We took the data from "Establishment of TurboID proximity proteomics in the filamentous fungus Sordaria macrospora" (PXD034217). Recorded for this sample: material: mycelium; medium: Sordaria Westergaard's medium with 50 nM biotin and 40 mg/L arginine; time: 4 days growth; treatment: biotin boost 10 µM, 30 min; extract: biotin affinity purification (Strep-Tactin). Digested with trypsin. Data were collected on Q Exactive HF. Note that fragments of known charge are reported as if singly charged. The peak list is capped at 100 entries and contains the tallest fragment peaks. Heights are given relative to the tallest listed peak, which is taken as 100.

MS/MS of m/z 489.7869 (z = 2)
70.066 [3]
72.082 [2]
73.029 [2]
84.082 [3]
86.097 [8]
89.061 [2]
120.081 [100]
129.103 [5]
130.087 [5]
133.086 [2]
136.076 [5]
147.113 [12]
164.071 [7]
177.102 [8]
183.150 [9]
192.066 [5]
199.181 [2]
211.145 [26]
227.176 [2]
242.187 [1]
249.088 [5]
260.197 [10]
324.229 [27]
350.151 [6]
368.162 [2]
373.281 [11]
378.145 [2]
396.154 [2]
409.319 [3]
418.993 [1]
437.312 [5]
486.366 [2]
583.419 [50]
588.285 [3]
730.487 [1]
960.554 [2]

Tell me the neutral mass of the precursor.
First m/z − 1.00728, then × 2: 977.559 Da.

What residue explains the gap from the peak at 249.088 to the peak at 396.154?
The match is phenylalanine (F): gap 147.066, residue mass 147.068.

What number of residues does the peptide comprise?
Residue count: 8.

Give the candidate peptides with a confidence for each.
- (fo)-YGFPIIIK (prob. 0.85)
- something else (prob. 0.15)

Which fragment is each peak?
147.113 = y1; 260.197 = y2; 373.281 = y3; 486.366 = y4; 583.419 = y5; 730.487 = y6; 192.066 = b1; 249.088 = b2; 396.154 = b3; 129.103 = y1-H2O; 130.087 = y1-NH3; 242.187 = y2-H2O; 378.145 = b3-H2O; 588.285 = b5-H2O; 164.071 = a1; 368.162 = a3; 183.150 = internal PI-CO; 199.181 = internal II-CO; 211.145 = internal PI; 227.176 = internal II; 324.229 = internal PII; 437.312 = internal PIII; 70.066 = immonium P; 84.082 = immonium K-NH3; 86.097 = immonium L/I; 120.081 = immonium F; 136.076 = immonium Y

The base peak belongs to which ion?
The m/z 120.081 peak is immonium F, meaning the immonium ion of phenylalanine.

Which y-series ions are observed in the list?
y1, y2, y3, y4, y5 and y6.